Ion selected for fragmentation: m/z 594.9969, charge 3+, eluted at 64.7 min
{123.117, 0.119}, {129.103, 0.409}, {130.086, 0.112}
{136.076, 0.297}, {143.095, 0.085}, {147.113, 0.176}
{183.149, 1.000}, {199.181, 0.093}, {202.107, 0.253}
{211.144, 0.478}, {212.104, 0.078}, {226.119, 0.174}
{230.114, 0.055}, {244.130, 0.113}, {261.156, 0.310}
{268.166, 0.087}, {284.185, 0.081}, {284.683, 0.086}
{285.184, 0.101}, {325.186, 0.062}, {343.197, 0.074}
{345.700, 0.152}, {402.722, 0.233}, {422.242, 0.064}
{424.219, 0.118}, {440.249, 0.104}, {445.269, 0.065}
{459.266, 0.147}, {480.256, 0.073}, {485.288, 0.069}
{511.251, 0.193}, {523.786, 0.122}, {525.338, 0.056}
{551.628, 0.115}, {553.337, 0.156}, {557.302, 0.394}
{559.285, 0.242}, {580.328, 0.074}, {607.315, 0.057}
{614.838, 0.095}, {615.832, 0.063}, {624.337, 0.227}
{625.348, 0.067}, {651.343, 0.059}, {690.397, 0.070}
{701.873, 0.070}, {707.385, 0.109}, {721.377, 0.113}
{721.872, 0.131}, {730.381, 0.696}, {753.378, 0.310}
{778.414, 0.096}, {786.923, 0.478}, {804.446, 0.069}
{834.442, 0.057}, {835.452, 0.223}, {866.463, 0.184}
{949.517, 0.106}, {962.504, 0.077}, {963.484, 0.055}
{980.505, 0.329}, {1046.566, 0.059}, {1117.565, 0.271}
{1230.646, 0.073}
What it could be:
1. IPLGTAIHNIELSYNK 99%
PTMs: none; Calculated monoisotopic mass: 1781.9676 Da; Bond coverage: 15 of 15; Taxon: Ectocarpus siliculosus; Neutral mass: 1781.969 Da; Order taken from the database: none
Ions assigned:
  147.113 y(1)
  261.156 y(2)
  424.219 y(3)
  511.251 y(4)
  624.337 y(5)
  753.378 y(6)
  866.463 y(7)
  980.505 y(8)
  1117.565 y(9)
  559.285 y(9)^2
  1230.646 y(10)
  615.832 y(10)^2
  651.343 y(11)^2
  701.873 y(12)^2
  730.381 y(13)^2
  786.923 y(14)^2
  835.452 y(15)^2
  557.302 y(15)^3
  211.144 b(2)
  553.337 b(6)
  459.266 b(9)^2
  580.328 b(11)^2
  129.103 y(1)-18
  130.086 y(1)-17
  244.130 y(2)-17
  607.315 y(5)-17
  962.504 y(8)-18
  963.484 y(8)-17
  721.377 y(13)-18^2
  721.872 y(13)-17^2
  778.414 y(14)-17^2
  183.149 a(2)
  525.338 a(6)
  212.104 int(GTA-18)
  230.114 int(GTA)
  268.166 int(PLG)
  343.197 int(LGTA)
  440.249 int(PLGTA)
  136.076 imm. Y

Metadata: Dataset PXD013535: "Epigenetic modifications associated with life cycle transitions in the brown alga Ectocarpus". Sample species: Ectocarpus siliculosus. Sample conditions: strain: Ec32; material: histones from isolated nuclei; extract: acid-extracted histones, SDS-PAGE gel band, protease digest. For digestion, trypsin was used. The fragmentation method was HCD, and the measurements were made on Q Exactive HF-X.